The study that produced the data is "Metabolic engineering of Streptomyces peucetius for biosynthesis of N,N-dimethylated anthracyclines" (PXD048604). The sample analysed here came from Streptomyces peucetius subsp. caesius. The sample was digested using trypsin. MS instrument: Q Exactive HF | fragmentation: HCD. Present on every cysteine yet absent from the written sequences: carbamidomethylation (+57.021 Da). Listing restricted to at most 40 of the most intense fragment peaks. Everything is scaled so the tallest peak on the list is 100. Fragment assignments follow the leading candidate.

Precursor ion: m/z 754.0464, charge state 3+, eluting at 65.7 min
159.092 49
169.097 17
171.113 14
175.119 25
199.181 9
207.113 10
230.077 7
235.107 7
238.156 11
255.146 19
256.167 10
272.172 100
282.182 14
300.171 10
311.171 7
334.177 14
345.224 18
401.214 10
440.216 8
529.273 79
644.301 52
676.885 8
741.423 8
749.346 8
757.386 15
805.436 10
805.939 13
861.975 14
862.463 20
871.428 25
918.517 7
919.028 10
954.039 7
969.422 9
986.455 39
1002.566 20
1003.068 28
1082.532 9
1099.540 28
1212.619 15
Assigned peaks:
* 175.119 = y1+ +R
* 272.172 = y2+ +P
* 401.214 = y3+ +E
* 529.273 = y5+ +GA
* 644.301 = y6+ +D
* 757.386 = y7+ +L
* 871.428 = y8+ +N
* 986.455 = y9+ +D
* 1099.540 = y10+ +L
* 1212.619 = y11+ +L
* 171.113 = b2+ +VA
* 334.177 = b3+ +Y
* 749.346 = b8+
* 255.146 = y2-NH3+
* 969.422 = y9-NH3+
* 207.113 = int AY-CO
* 230.077 = int DN
* 235.107 = int AY
* 300.171 = int LW
* 159.092 = imm W
Likeliest peptide: VAYASAGELWLLDNLDGAEPR, 0.99
Intensity explained: 68%